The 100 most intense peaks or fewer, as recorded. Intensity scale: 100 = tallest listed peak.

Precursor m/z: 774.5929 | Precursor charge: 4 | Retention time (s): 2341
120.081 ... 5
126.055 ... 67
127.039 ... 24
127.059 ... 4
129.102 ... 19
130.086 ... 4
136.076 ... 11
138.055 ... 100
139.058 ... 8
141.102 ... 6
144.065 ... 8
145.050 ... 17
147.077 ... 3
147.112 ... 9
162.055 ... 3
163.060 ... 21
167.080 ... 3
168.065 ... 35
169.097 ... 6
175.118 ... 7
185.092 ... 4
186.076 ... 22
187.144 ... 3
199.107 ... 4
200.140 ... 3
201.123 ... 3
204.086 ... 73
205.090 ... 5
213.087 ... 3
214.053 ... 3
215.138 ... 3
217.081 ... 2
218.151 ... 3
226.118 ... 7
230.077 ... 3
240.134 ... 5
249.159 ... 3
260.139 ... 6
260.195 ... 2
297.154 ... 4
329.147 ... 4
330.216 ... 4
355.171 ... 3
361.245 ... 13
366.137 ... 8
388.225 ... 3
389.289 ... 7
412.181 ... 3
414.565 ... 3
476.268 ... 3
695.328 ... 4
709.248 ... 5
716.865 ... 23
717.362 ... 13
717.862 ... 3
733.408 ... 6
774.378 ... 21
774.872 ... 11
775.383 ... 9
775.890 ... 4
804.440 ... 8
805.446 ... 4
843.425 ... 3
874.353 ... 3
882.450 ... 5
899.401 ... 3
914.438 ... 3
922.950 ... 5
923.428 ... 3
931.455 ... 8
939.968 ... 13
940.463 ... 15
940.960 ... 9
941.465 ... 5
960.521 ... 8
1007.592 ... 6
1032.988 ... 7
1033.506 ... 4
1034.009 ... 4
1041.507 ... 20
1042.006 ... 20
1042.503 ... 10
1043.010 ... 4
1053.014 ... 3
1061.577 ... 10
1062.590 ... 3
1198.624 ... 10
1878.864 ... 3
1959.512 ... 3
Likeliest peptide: DN[Glycan:HexNAc2Hex5]VTNHHTGVAGSLDTIK [high]
Modified residues: an N-glycan of composition HexNAc2Hex5 on N2
Formula: C124H203N27O64
Theoretical neutral mass: 3094.3460 Da
Precursor mass error: -1.1 ppm
Source protein: chitinase (NFIA_070090, A1D7Z4)
Protein positions: 208-225
Measured neutral mass: 3094.342 Da
Order not fixed by the main ion series: T4-H6, G9-V10, G12-L14
Matched peaks:
mz,ion
138.055,HexNAc fragment
204.086,HexNAc
168.065,HexNAc-2H2O
716.865,y(14)-NH3++
186.076,HexNAc-H2O
1042.006,Y1++ M+1
1041.507,Y1++
129.102,y(1)-H2O+
940.463,Y0++ M+1
939.968,Y0++
717.362,y(14)-NH3++ M+1
361.245,y(3)+
1042.503,Y1++ M+2
1198.624,y(12)+
1061.577,y(11)+
940.960,Y0++ M+2
147.112,y(1)+
366.137,HexHexNAc
804.440,y(8)+
144.065,HexNAc fragment
139.058,HexNAc fragment M+1
960.521,y(10)+
733.408,y(7)+
205.090,HexNAc M+1
882.450,y(17)++
941.465,Y0++ M+3
130.086,y(1)-NH3+
329.147,b(3)+
1043.010,Y1++ M+3
805.446,y(8)+ M+1
1062.590,y(11)+ M+1
215.138,int(TI)
201.123,int(VT)
187.144,int(TI-CO)
476.268,y(4)+
717.862,y(14)-NH3++ M+2
230.077,b(2)+
412.181,b(4)-H2O+
260.195,y(2)+
217.081,int(DT)

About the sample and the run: Trypsin shaving of 1e9 conidia for 5 min at 37 C, filtered, acidified, dried; nanoLC (C18, 90 min gradient) on Q Exactive HF, Top15 DDA, positive mode. Peptides were produced with trypsin as the protease. The mass spectrometer was Q Exactive HF.